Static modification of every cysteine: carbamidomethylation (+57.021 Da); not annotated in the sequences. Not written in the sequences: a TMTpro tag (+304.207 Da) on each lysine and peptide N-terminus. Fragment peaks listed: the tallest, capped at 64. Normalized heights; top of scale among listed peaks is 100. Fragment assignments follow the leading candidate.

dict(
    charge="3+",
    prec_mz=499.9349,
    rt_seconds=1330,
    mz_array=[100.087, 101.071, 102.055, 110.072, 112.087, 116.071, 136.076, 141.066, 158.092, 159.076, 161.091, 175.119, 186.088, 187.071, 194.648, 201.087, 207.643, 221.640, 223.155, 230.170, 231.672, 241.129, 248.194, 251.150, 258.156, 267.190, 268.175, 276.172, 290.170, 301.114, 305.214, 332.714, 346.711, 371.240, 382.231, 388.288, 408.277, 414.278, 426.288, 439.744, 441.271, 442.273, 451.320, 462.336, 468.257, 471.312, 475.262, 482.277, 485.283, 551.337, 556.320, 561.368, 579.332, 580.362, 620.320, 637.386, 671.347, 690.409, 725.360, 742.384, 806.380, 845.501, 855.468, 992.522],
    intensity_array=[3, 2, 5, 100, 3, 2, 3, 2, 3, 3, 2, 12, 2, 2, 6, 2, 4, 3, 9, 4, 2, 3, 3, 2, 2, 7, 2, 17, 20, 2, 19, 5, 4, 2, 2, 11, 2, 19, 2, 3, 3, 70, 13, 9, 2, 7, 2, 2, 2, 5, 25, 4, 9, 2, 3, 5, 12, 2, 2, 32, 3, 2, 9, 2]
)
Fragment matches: [(175.12, "y1 +R"), (620.32, "y5"), (806.38, "y7 +AN[Deamidated]"), (442.27, "b1 +H"), (221.64, "b1++"), (579.33, "b2 +H"), (290.17, "b2++"), (346.71, "b3++ +I"), (382.23, "b4++ +A"), (439.74, "b5++ +N[Deamidated]"), (475.26, "b6++ +A"), (158.09, "y1-NH3"), (258.16, "y2-CH4SO"), (371.24, "y3-CH4SO"), (485.28, "y4-CH4SO"), (556.32, "y5-CH4SO"), (671.35, "y6-CH4SO"), (742.38, "y7-CH4SO"), (855.47, "y8-CH4SO"), (992.52, "y9-CH4SO"), (414.28, "a1"), (551.34, "a2"), (159.08, "int AN[Deamidated]-CO"), (186.09, "int AN"), (187.07, "int AN[Deamidated]"), (223.16, "int HI-CO"), (251.15, "int HI"), (301.11, "int N[Deamidated]AN"), (110.07, "immonium H"), (112.09, "immonium R-NH3"), (305.21, "whole tag")]
Shortlist:
1. HHIAN[Deamidated]ANLM[Oxidation]R, probability 0.99
Error: -0.9 ppm
Explained intensity: 73%
Protein: Deoxyhypusine synthase (DHPS, P49366)

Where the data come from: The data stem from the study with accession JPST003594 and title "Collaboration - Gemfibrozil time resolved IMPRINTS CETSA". This one is from Homo sapiens. Time-resolved IMPRINTS-CETSA (thermal shift proteomics) study of PC3 prostate cancer cells treated with 1 mM gemfibrozil, to find proteins whose thermal stability changes over time after treatment. DMSO control and four treatment times (30 min, 2 h, 6 h, 12 h) in three biological replicates were TMT16-multiplexed per heating temperature and fractionated before LC-MS. Sample details: strain: PC3; fraction: 5. Cleaved with trypsin. Instrument: Q Exactive, HCD.